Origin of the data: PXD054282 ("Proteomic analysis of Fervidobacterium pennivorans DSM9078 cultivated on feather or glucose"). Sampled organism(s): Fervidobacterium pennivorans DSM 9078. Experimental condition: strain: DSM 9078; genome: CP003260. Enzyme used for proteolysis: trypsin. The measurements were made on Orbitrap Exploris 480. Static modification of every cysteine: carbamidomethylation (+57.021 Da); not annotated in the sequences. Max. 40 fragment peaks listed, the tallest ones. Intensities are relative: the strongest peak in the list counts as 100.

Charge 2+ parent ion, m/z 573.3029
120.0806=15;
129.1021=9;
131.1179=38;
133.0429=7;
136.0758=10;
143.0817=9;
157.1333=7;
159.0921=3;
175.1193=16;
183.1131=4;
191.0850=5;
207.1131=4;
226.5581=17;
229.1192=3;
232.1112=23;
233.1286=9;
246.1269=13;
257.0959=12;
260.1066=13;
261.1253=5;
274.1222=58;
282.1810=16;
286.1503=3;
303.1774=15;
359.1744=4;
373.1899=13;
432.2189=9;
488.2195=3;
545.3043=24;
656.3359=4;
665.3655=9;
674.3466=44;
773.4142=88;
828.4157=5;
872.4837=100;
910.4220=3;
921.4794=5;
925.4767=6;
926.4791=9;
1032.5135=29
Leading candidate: ICVVEIEGAR
Probability: 0.99
Close rivals: none found
Mods: only the fixed ones; Molecular formula: C48H84N14O16S; Explained intensity: 70%; Protein: Hydrogenase, Fe-only (Ferpe_0292, H9UA90); Position in protein: 47-56; Species: Fervidobacterium pennivorans; Neutral mass: 1144.591 Da
Annotation: {"133.04": "imm C(cam)", "175.12": "y1", "229.12": "int VE", "232.11": "int CV-CO", "246.13": "a2", "260.11": "int CV", "274.12": "b2", "286.15": "y3-NH3", "303.18": "y3", "359.17": "int CVV", "373.19": "b3", "432.22": "y4", "488.22": "int CVVE", "545.30": "y5", "656.34": "y6-H2O", "674.35": "y6", "773.41": "y7", "872.48": "y8", "1032.51": "y9"}